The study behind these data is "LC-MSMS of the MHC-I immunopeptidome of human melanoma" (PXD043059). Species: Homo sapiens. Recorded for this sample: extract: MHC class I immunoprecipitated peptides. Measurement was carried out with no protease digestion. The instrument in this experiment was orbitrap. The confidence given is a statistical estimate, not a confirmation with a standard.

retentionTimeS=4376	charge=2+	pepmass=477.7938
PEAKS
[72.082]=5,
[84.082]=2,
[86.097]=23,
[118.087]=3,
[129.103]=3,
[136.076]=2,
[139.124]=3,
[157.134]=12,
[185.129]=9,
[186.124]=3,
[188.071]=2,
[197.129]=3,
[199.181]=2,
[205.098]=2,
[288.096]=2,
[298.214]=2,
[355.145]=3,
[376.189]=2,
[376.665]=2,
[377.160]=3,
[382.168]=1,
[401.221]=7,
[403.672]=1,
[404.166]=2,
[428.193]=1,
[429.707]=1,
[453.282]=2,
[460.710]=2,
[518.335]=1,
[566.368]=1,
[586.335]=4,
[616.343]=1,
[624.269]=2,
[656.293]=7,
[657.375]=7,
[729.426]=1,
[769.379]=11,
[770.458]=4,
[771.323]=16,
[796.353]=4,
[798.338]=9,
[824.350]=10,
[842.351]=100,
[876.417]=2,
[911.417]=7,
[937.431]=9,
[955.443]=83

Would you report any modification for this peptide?
No, none to report.

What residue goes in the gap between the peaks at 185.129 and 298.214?
With a residue mass of 113.084, leucine or isoleucine (L/I) matches the gap of 113.085.

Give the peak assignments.
y1 +W at 205.098, y3 +PV at 401.221, y5 +GK at 586.335, y6 +A at 657.375, y7 +L at 770.458, b2 +AL at 185.129, b3 +L at 298.214, a2 at 157.134, immonium V at 72.082, immonium K-17 at 84.082, immonium L/I at 86.097

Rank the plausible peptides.
ALLAGKPVW
Reliability: confident, 99%

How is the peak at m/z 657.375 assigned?
m/z: 657.375 | Ion: y6 | Description: the last 6 residues (AGKPVW), charge 1+

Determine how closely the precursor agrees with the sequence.
By calculation the m/z is 477.7922, which means an error of +3.4 ppm.

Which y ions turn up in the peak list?
y1, y3, y5, y6 and y7.

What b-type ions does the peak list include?
b2 and b3.